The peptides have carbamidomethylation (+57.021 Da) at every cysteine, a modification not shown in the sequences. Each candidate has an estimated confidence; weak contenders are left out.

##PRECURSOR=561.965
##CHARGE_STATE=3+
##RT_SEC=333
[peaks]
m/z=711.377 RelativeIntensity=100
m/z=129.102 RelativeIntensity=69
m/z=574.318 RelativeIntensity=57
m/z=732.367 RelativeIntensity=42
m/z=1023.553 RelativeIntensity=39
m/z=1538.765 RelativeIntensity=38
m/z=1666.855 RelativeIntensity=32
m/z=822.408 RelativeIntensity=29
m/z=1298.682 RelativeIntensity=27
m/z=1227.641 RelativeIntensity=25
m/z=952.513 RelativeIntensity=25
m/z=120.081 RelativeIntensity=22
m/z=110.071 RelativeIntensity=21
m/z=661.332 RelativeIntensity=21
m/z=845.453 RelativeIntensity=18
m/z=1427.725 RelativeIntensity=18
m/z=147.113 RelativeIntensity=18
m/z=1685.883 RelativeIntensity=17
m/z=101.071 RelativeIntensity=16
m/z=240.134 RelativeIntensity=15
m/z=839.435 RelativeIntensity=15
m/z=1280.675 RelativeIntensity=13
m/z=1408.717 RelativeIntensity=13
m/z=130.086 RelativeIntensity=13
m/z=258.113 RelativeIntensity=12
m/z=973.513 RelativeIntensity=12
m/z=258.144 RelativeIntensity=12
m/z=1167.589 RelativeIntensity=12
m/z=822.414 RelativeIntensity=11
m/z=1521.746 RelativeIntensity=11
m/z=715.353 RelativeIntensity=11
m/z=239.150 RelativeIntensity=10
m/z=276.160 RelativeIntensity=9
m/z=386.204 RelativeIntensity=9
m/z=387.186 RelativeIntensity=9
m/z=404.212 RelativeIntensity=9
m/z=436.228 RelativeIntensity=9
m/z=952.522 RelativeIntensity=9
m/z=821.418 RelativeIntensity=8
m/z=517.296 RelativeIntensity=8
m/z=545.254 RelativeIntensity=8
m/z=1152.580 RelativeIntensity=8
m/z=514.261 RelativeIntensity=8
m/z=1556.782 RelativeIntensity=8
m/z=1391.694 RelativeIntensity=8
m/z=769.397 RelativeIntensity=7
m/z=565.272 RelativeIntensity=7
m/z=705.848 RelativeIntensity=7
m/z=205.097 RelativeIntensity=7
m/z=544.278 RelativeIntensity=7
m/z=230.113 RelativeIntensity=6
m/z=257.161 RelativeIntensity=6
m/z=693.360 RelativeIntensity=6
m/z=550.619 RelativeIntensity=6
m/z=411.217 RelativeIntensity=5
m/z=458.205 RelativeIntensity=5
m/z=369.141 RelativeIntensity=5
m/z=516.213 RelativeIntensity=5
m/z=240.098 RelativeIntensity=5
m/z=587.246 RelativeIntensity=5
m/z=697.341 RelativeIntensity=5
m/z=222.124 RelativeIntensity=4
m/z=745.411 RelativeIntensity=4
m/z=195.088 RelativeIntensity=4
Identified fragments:
immonium Q	101.07
immonium H	110.07
b2-H2O^2	120.08
y1-H2O	129.10
y1-NH3	130.09
y1	147.11
internal HG	195.09
internal GF	205.10
b2-H2O	239.15
b2-NH3	240.13
b2	257.16
y2-H2O	258.14
b3	386.20
y3-NH3	387.19
y3	404.21
y7-H2O^2	411.22
internal LQHG	436.23
b5	514.26
y4	517.30
y5	574.32
b6	661.33
y6-H2O	693.36
y13-NH3^2	705.85
y6	711.38
b7	732.37
b14^2	769.40
y7-H2O	821.42
y7-NH3	822.41
y7	839.44
b8	845.45
y8	952.52
b9	973.51
y9	1023.55
b11	1167.59
y11	1227.64
b12	1280.68
y12	1298.68
b13-NH3	1391.69
b13	1408.72
y13	1427.73
y14-NH3	1538.77
ID: KQEAGFALQHGLQEK
Confidence in the match: 0.99
Chemical formula: C74H118N22O23
Calculated mass: 1682.8740 Da
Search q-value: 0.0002
Measured neutral mass: 1682.873 Da
Stretches of unproven order: K1-Q2

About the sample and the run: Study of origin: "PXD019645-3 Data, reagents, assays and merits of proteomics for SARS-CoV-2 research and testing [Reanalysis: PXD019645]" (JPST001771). The study provides deep proteomes of cell line models used in SARS-CoV-2 research (Calu-3, Caco-2, ACE2-transfected A549, Vero E6) and follows proteome changes upon SARS-CoV-2 infection of Vero E6 cells. It also builds spectral libraries for DIA and PRM assays of viral proteins. Recorded for this sample: material: cells. Protease: trypsin. Mass spectrometer used: Orbitrap Fusion Lumos.